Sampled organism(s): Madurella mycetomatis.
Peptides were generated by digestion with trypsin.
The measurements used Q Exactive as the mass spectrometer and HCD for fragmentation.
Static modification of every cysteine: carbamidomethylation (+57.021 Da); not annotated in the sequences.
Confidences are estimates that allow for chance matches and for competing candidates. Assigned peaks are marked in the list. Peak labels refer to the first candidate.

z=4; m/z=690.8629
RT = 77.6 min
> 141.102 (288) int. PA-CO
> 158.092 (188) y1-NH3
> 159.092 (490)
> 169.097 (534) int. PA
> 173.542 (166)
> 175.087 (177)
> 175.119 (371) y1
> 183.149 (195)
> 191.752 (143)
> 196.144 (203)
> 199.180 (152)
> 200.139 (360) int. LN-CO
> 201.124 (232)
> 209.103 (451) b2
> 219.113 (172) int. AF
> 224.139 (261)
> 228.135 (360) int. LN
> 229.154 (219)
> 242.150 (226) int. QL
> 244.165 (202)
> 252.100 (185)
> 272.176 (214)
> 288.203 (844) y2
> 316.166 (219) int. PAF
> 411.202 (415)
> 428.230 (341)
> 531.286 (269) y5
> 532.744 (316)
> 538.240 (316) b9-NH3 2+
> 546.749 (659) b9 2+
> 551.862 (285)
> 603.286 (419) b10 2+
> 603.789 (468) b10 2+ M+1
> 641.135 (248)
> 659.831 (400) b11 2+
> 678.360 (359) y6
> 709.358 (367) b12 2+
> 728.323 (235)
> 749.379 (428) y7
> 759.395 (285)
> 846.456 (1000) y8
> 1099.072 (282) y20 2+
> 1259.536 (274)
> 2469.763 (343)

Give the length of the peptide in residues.
It contains 25 residues.

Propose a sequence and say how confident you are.
AHQLNEDFHIIVVMPAVPAFAGDLR, probability 99%

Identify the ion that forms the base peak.
Assignment for m/z 846.456: y8, i.e. the last 8 residues (PAFAGDLR), charge 1+.

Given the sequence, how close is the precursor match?
Expected m/z 690.8627; deviation +0.3 ppm.